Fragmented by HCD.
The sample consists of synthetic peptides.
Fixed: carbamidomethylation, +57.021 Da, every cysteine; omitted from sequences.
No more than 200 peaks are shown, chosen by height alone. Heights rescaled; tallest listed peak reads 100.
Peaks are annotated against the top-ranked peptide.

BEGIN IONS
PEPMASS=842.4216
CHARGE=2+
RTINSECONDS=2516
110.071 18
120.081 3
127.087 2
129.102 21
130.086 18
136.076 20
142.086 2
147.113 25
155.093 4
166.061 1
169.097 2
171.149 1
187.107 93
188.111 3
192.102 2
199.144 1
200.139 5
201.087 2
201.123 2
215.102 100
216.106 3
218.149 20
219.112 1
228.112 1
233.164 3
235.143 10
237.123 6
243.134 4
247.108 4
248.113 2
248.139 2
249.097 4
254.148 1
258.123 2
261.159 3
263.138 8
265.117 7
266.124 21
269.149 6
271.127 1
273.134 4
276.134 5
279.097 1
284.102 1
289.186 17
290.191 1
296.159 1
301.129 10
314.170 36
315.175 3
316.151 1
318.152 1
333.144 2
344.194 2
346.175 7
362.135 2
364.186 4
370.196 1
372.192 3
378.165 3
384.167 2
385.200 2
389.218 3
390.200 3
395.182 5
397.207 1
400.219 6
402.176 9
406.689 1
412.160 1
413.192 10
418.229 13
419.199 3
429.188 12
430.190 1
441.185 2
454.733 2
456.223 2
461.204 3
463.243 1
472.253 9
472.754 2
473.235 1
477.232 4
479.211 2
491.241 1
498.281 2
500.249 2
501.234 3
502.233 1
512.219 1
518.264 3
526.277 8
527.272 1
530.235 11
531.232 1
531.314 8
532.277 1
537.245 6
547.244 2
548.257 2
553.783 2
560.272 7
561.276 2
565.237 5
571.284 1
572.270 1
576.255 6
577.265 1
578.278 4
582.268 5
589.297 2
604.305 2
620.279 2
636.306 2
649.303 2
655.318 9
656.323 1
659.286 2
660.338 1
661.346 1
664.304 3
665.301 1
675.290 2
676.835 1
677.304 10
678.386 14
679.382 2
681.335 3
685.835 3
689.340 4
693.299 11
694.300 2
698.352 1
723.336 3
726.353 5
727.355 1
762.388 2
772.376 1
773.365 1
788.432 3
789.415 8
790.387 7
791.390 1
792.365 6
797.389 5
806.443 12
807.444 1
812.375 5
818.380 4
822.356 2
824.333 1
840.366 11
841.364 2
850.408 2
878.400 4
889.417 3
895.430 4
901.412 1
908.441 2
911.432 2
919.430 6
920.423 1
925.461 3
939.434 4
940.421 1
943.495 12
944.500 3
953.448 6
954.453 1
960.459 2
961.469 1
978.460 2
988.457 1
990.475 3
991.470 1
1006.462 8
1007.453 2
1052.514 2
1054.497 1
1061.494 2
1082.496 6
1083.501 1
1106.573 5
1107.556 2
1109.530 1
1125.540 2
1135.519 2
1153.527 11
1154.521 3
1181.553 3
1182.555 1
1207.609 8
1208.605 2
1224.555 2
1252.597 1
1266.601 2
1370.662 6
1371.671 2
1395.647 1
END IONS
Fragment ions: immonium H 110.071 | immonium F 120.081 | y1-H2O 129.102 | y1-NH3 130.086 | immonium Y 136.076 | y1 147.113 | internal-VV-CO 171.149 | a2 187.107 | a2 13C 188.111 | internal-VV 199.144 | y2-H2O 200.139 | internal-EA 201.087 | y2-NH3 201.123 | b2 215.102 | b2 13C 216.106 | y2 218.149 | internal-FI-CO 233.164 | internal-VY-CO 235.143 | internal-YT-CO 237.123 | internal-IE 243.134 | internal-YT-H2O 247.108 | internal-QF-CO 248.139 | internal-FI 261.159 | internal-VY 263.138 | internal-YT 265.117 | internal-HQ 266.124 | internal-YH-CO 273.134 | internal-QF 276.134 | y3 289.186 | y3 13C 290.191 | b3-H2O 296.159 | internal-YH 301.129 | b3 314.170 | b3 13C 315.175 | internal-VYT-H2O 346.175 | internal-VYT 364.186 | internal-FIE-H2O 372.192 | internal-TYH-H2O 384.167 | internal-QFI 389.218 | internal-FIE 390.200 | y4-H2O 400.219 | internal-TYH 402.176 | internal-HQF 413.192 | y4 418.229 | internal-YHQ 429.188 | internal-YHQ 13C 430.190 | y8-H2O^2+ 463.243 | y8^2+ 472.253 | y8^2+ 13C 472.754 | b4 477.232 | internal-QFIE 518.264 | internal-HQFI 526.277 | internal-TYHQ 530.235 | y5 531.314 | y9^2+ 553.783 | b5-H2O 560.272 | b5-H2O 13C 561.276 | internal-YTYH 565.237 | internal-YHQF 576.255 | b9^2+ 577.265 | b5 578.278 | y10^2+ 604.305 | y11-H2O^2+ 676.835 | y6 678.386 | y11^2+ 685.835 | b6-H2O 723.336 | y7-H2O 788.432 | y7-NH3 789.415 | y7 806.443 | y7 13C 807.444 | a7 850.408 | b7 878.400 | y8 943.495 | y8 13C 944.500 | a8 978.460 | b8-H2O 988.457 | b8 1006.462 | y9 1106.573 | a9 1125.540 | b9-H2O 1135.519 | b9 1153.527 | b9 13C 1154.521 | y10 1207.609 | y10 13C 1208.605 | b10 1266.601 | y11 1370.662 | y11 13C 1371.671 | b11 1395.647
Peptide matches:
- DVVYTYHQFIEAAK | almost certain
Chemical formula: C79H114N18O23
Error: -1.1 ppm
Explained intensity: 72%
Backbone bonds with an ion: 12 of 13
Precursor neutral mass: 1682.829 Da
Order not shown by the fragments: D1-V2